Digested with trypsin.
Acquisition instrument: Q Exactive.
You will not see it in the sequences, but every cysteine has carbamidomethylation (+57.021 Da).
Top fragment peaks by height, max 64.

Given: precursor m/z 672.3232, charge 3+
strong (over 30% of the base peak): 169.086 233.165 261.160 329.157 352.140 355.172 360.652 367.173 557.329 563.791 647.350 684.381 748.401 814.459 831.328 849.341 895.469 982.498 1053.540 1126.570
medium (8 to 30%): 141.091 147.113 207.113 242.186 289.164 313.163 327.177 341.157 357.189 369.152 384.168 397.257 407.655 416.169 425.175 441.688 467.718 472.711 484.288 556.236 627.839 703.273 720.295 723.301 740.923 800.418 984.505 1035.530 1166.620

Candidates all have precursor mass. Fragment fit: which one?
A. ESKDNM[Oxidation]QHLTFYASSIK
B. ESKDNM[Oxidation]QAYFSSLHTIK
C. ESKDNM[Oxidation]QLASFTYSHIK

C, peptide ESKDNM[Oxidation]QLASFTYSHIK. Number of matched b and y ions: 4 for A, 4 for B and 11 for C.

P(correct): 0.99
Fragment assignments: [(147.113, "y1 +K"), (397.257, "y3 +HI"), (484.288, "y4 +S"), (647.350, "y5 +Y"), (748.401, "y6 +T"), (895.469, "y7 +F"), (982.498, "y8 +S"), (1053.540, "y9 +A"), (1166.620, "y10 +L"), (849.341, "b7"), (425.175, "b7++"), (242.186, "y2-H2O"), (1035.530, "y9-H2O"), (556.236, "b5-H2O"), (703.273, "b6-H2O"), (352.140, "b6-H2O++"), (831.328, "b7-H2O"), (416.169, "b7-H2O++"), (472.711, "b8-H2O++")]